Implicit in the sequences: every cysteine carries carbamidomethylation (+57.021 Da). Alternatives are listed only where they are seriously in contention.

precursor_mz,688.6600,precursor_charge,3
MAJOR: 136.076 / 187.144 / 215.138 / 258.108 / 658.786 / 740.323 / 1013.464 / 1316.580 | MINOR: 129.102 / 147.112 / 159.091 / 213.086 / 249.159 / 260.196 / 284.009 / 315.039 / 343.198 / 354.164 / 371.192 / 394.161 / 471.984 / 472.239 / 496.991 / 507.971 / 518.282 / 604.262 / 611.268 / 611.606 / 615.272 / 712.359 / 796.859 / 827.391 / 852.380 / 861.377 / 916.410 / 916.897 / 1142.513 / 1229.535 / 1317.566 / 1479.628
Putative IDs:
1. TLQEIYSSEWDGHEELK, high, 90%
Formula: C91H134N22O33; Theoretical neutral mass: 2062.9484 Da; Precursor mass error: +4.7 ppm; Protein match: Bridging integrator 2 (BIN2, Q9UBW5); Position in protein: 84-100; Taxon: Homo sapiens
Ions assigned:
y1-H2O	129.102
immonium Y	136.076
y1	147.112
immonium W	159.091
a2	187.144
b2	215.138
int(QE)	258.108
y2	260.196
b3	343.198
int(LQE)	371.192
b4	472.239
y4	518.282
y10++	615.272
y11++	658.786
y6	712.359
y12++	740.323
y13++	796.859
y7	827.391
y14-H2O++	852.380
y14++	861.377
y15-H2O++	916.410
y15-NH3++	916.897
y8	1013.464
y9	1142.513
y10	1229.535
y11	1316.580
y12	1479.628

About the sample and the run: The material is from Homo sapiens. Method used for fragmentation: HCD.